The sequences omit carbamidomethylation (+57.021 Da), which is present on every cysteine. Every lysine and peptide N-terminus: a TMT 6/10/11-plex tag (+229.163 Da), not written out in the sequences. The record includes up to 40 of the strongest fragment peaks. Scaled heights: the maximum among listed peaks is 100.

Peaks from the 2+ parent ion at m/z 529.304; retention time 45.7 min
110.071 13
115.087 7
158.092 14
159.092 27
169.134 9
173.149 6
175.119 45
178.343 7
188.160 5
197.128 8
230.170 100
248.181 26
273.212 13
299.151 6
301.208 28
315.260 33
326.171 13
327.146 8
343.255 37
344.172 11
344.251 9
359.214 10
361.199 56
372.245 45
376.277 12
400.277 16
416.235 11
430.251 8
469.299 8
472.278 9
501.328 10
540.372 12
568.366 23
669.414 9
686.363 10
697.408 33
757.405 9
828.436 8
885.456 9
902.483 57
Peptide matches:
#1 AAPVEWR, near certain
Formula: C46[13C]4H77N12[15N]O12; Bonds covered: 6 of 6; Source protein: Obscurin (OBSCN, Q5VST9); Organism: Homo sapiens; Neutral mass: 1056.593 Da
Assignments: 230.17 (tag ion); 361.20 (y2); 175.12 (y1); 372.25 (b2); 697.41 (b5); 301.21 (b1); 159.09 (immonium W); 568.37 (b4); 158.09 (y1-NH3); 273.21 (a1); 326.17 (internal-PVE); 540.37 (a4); 344.17 (y2-NH3); 686.36 (y5); 669.41 (a5); 344.25 (a2); 169.13 (internal-PV-CO); 757.41 (y6); 469.30 (b3); 197.13 (internal-PV)

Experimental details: The analysed material came from Homo sapiens. Sample conditions: material: lower extremity artery. enzyme=trypsin. The mass spectrometer used was TripleTOF 5600, with HCD as the fragmentation method.